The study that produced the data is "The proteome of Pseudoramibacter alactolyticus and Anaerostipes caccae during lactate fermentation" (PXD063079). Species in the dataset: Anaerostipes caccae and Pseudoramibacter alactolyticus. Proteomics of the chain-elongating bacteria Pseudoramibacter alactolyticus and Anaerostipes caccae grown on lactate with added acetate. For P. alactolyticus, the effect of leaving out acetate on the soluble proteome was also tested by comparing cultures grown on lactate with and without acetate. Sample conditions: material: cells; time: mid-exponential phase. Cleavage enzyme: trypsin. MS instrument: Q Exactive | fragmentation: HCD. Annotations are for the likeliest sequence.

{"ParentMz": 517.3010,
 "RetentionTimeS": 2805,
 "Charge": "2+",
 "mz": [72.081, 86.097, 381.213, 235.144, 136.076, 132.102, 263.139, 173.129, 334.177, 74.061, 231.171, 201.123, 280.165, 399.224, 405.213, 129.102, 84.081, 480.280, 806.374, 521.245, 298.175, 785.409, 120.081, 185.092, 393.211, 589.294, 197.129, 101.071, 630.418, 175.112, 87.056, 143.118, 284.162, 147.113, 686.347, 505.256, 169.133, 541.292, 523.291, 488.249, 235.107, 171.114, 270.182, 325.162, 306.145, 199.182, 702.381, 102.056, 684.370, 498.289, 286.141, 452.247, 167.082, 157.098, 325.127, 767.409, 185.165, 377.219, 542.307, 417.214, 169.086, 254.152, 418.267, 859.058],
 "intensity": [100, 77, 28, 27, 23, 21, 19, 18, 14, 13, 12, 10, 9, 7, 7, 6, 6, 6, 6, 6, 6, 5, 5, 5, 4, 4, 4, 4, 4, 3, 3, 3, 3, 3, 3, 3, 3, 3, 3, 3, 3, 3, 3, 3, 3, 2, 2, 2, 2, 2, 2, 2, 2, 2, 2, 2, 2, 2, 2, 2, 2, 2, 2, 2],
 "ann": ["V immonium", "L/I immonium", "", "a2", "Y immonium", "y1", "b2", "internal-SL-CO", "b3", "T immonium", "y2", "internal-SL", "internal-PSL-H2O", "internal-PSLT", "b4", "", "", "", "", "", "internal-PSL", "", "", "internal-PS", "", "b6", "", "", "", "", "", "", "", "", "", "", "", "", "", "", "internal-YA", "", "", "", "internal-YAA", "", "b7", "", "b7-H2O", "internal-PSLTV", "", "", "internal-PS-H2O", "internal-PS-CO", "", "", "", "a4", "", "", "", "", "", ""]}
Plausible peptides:
#1 VYAAPSLTVL | high
Modifications: none
Formula: C49H80N10O14
Bonds covered: 7 of 9
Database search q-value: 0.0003
Protein's organism: Anaerostipes caccae
Neutral mass: 1032.587 Da
Stretches of unproven order: V1-Y2, P5-S6